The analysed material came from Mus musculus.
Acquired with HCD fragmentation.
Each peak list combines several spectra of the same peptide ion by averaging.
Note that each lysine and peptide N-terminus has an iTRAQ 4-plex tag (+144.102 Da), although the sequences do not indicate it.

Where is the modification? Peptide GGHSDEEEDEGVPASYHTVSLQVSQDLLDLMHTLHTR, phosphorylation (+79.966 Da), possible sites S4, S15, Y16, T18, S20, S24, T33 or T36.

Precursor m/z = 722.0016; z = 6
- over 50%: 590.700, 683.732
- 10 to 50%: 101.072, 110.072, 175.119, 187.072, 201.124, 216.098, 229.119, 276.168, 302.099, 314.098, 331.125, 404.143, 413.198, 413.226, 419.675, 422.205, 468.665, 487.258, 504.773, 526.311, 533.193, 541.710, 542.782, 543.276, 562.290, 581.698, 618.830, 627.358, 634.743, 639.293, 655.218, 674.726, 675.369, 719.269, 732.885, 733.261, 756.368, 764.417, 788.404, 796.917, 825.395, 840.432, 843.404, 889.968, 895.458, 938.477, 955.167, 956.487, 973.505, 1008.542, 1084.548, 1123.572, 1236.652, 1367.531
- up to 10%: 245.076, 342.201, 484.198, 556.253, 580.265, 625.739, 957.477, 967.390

The location is S4: GGHS(+79.97)DEEEDEGVPASYHTVSLQVSQDLLDLMHTLHTR. When tested against b9++ at 590.700, b10++ at 655.218 and b11++ at 683.732, the placement at S4 holds and the placement at S15 does not. On the basis of b9++ at 590.700, b10++ at 655.218 and b11++ at 683.732, the site that fits is S4, not Y16. Putting the modification on S4 matches b9++ at 590.700, b10++ at 655.218 and b11++ at 683.732; putting it on T18 does not.

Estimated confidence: 99%
Peaks accounted for:
- immonium Q, 101.072
- immonium H, 110.072
- y1, 175.119
- internal EG, 187.072
- internal TV, 201.124
- internal SQ, 216.098
- internal DL, 229.119
- internal DE, 245.076
- y2, 276.168
- internal DEG, 302.099
- internal SQD, 331.125
- internal DLL, 342.201
- b6++, 404.143
- y3, 413.226
- b7-H3PO4++, 419.675
- b7++, 468.665
- b8-H3PO4++, 484.198
- y8++, 504.773
- y4, 526.311
- b8++, 533.193
- b9-H3PO4++, 541.710
- internal PASYH, 556.253
- y9++, 562.290
- b5-H3PO4, 580.265
- b9-H2O++, 581.698
- b9++, 590.700
- y10++, 618.830
- y5, 627.358
- b11-H3PO4++, 634.743
- b10++, 655.218
- b11-H2O++, 674.726
- y11++, 675.369
- b11++, 683.732
- y12++, 732.885
- b12++, 733.261
- y6, 764.417
- y13-NH3++, 788.404
- y13++, 796.917
- y14++, 840.432
- y15++, 889.968
- y7, 895.458
- b8-H3PO4, 967.390
- y8, 1008.542
- y9, 1123.572
- y10, 1236.652